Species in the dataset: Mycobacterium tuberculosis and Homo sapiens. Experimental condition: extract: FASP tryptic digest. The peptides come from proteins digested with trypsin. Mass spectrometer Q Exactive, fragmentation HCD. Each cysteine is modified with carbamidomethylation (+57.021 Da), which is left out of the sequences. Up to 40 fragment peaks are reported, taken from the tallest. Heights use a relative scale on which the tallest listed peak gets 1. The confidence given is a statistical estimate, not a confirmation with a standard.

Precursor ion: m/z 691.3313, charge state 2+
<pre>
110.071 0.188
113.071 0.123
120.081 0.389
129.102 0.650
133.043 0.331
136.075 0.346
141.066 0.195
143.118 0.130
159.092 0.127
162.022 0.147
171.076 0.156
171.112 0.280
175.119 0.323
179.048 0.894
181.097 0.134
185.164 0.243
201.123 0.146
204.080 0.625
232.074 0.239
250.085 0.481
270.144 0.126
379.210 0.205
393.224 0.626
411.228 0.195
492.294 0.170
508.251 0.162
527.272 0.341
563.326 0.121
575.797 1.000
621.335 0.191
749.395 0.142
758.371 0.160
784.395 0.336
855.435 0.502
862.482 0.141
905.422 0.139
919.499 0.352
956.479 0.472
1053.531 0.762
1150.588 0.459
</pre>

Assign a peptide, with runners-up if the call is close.
CAPPTAYIDFAR, probability 99%

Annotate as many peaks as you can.
F immonium (120.081), a1 (133.043), Y immonium (136.075), y1 (175.119), a2 (204.080), b2 (232.074), internal PTA (270.144), y3 (393.224), y4 (508.251), y9^2 (527.272), y10^2 (575.797), y5 (621.335), y6 (784.395), y7 (855.435), y8 (956.479), y9 (1053.531), y10 (1150.588)

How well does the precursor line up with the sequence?
The expected m/z is 691.3321, making the error -1.1 ppm.

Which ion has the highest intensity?
m/z 575.797 is identified as y10^2, representing the last 10 residues (PPTAYIDFAR), charge 2+.

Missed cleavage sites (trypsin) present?
None.